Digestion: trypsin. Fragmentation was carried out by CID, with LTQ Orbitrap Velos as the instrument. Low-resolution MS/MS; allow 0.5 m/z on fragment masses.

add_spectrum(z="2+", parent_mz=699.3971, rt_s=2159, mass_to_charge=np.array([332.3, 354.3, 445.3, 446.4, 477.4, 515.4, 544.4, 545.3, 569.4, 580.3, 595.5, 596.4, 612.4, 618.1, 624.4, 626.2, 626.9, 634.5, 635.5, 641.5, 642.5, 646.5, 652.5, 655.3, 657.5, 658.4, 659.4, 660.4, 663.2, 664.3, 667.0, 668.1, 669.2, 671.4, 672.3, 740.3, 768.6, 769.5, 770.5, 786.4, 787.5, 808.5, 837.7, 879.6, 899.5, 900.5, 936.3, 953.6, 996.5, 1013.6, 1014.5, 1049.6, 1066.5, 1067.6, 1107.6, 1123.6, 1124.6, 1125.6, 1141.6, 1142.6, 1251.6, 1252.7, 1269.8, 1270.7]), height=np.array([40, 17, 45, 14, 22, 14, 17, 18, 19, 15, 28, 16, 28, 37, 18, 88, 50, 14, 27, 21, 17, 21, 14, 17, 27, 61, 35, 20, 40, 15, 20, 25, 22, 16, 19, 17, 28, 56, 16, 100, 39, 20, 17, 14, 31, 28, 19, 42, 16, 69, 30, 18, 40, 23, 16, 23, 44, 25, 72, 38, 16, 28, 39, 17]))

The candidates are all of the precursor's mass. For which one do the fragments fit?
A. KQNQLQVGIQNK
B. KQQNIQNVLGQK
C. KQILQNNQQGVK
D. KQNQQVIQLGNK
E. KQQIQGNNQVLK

The answer is B, KQQNIQNVLGQK. Matching the b and y ions to the spectrum gives 11 for A, 18 for B, 6 for C, 9 for D and 8 for E.

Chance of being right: 99%
Interpreted peaks:
ion	m/z
y3	332.3
y4	445.3
y4+i	446.4
b8^2	477.4
y5	544.4
b5	612.4
y11^2	635.5
y6	658.4
b6	740.3
y7	786.4
y7+i	787.5
y8	899.5
b8	953.6
y9-17	996.5
y9	1013.6
y9+i	1014.5
b9-17	1049.6
b9	1066.5
b9+i	1067.6
b10	1123.6
y10	1141.6
y10+i	1142.6
b11	1251.6
y11-17	1252.7
y11	1269.8
y11+i	1270.7